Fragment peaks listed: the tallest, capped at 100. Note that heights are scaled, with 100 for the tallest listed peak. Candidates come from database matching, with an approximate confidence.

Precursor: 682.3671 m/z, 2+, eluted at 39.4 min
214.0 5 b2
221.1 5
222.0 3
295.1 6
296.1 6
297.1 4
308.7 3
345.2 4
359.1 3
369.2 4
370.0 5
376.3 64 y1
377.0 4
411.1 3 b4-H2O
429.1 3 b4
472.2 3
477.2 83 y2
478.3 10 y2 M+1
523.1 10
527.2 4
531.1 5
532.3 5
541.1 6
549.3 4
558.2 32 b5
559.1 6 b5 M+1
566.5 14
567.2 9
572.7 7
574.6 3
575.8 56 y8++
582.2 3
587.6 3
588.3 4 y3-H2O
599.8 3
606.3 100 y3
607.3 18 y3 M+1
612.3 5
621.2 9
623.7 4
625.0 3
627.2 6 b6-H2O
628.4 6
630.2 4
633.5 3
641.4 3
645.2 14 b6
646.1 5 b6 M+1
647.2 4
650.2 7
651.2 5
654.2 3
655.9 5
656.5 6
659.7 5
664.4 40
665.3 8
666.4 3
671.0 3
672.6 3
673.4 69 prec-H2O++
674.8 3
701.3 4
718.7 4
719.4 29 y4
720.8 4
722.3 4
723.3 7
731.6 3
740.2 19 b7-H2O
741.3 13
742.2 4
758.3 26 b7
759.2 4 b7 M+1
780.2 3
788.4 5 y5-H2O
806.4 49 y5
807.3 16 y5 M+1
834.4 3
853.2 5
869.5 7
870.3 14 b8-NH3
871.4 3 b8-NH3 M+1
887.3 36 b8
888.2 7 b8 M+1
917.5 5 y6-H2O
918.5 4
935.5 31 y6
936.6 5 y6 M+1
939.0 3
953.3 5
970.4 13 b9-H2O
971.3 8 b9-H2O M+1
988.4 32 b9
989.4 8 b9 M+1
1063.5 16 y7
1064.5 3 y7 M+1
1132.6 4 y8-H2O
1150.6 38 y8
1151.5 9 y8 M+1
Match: NVSQESLETK(tmt), probability 0.99
Monoisotopic mass: 1362.7194 Da
Mass error: +0.2 ppm
Intensity explained: 72%
Backbone bonds with an ion: 8 of 9
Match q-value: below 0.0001
Precursor neutral mass: 1362.720 Da

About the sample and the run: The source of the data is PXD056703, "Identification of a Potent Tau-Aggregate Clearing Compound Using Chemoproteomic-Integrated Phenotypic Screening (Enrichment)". Taxon: Homo sapiens. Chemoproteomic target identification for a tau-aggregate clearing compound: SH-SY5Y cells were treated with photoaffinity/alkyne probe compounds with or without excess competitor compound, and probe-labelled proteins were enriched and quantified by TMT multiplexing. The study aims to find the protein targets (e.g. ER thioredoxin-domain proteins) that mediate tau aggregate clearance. Sample details: strain: SH-SY5Y; material: cell lysate; extract: streptavidin enrichment of probe-labelled proteins. Protein cleavage by trypsin. For these measurements the instrument was Orbitrap Fusion Lumos and fragmentation was done by CID. Low-resolution MS/MS; allow 0.5 m/z on fragment masses.